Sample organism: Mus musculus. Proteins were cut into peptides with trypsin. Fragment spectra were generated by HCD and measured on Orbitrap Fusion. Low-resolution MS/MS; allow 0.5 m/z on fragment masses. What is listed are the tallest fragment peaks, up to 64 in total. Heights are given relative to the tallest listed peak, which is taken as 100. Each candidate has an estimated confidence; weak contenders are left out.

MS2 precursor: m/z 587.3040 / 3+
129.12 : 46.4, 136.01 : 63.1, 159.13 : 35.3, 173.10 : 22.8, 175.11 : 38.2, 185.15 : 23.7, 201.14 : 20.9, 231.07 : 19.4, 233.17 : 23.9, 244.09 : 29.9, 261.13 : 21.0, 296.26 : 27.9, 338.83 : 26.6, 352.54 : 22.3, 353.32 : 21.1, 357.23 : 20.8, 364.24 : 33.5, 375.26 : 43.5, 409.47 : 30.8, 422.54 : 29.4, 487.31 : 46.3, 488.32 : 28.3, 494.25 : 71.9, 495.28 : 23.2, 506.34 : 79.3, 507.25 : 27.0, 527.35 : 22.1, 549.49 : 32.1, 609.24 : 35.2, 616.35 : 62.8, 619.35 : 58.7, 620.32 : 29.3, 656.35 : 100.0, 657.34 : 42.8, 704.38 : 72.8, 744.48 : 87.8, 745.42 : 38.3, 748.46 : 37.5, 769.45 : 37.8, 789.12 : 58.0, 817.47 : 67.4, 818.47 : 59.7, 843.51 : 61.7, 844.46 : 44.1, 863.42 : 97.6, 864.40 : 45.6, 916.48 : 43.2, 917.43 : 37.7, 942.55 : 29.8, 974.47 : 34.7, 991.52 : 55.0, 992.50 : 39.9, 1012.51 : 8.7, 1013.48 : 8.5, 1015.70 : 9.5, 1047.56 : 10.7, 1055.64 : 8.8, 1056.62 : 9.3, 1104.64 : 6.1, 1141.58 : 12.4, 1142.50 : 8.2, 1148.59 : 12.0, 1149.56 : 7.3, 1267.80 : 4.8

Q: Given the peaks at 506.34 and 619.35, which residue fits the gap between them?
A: A gap of 113.01 fits leucine or isoleucine (L/I), residue mass 113.08.

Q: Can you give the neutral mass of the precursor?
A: It comes to 1758.890 Da, via (m/z − 1.00728) × 3.

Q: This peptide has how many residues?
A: 15 residues in total.

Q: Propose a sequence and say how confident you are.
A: KNAVNELQDELMSIR, confident, 99%

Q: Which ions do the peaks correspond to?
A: y1+ at 175.11 | b3-H2O+ at 296.26 | y3-H2O+ at 357.23 | y3+ at 375.26 | y4+ at 506.34 | y4+ isotope at 507.25 | b5+ at 527.35 | y5+ at 619.35 | y5+ isotope at 620.32 | b6+ at 656.35 | b6+ isotope at 657.34 | y6+ at 748.46 | b7+ at 769.45 | y7+ at 863.42 | y7+ isotope at 864.40 | y8+ at 991.52 | y8+ isotope at 992.50 | b9+ at 1012.51 | y9+ at 1104.64 | b10+ at 1141.58 | b10+ isotope at 1142.50

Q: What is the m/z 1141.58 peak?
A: The peak at m/z 1141.58 comes from b10+, that is, the first 10 residues (KNAVNELQDE), charge 1+.

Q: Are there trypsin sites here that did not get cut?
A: Missed after K1; count 1.

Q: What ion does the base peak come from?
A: m/z 656.35 = b6+; the first 6 residues (KNAVNE), charge 1+.

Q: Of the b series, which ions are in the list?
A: b5, b6, b7, b9 and b10.